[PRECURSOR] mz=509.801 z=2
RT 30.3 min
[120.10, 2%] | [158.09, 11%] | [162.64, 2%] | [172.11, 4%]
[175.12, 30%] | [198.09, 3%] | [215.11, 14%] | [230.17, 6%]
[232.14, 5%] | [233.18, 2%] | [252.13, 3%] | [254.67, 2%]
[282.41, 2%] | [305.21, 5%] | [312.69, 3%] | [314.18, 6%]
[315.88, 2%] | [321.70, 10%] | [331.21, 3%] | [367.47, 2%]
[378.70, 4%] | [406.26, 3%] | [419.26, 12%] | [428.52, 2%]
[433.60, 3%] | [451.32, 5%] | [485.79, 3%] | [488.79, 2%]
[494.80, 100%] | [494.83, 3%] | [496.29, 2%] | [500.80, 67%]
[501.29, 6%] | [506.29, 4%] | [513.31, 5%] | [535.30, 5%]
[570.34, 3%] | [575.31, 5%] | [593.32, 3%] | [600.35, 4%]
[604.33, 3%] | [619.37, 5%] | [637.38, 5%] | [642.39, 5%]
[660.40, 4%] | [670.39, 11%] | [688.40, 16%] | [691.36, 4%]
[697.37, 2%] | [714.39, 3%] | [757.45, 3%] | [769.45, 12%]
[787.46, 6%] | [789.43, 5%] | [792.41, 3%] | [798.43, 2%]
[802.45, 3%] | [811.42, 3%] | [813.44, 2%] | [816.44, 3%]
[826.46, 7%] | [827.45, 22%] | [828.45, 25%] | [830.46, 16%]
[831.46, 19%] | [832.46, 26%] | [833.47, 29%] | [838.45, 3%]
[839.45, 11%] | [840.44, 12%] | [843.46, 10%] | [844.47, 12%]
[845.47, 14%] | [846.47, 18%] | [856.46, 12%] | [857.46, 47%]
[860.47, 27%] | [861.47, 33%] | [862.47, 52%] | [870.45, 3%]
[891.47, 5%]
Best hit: (tmtpro)-NSS(-h2o)IVGR
Confidence: 65%
Precursor neutral mass: 1017.587 Da
Matched peaks: 500.80 is prec-H2O++; 175.12 is y1; 827.45 is b6-NH3; 688.40 is b4; 215.11 is y2-NH3; 419.26 is b1; 769.45 is b5-H2O; 158.09 is y1-NH3; 670.39 is b4-H2O; 501.29 is prec-NH3++; 314.18 is y3-NH3; 787.46 is b5; 232.14 is y2; 575.31 is b3; 513.31 is y5; 305.21 is cleaved tag; 600.35 is y6; 660.40 is a4; 506.29 is b2; 331.21 is y3; 496.29 is y5-NH3

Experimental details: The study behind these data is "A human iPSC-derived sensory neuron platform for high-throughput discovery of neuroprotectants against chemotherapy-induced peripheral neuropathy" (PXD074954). Material from Homo sapiens was analysed. The sample: run type: fraction series; extract: Fe-NTA phosphopeptide enrichment; fraction: 21. Protein digestion was performed with trypsin. Measured on Orbitrap Ascend (HCD).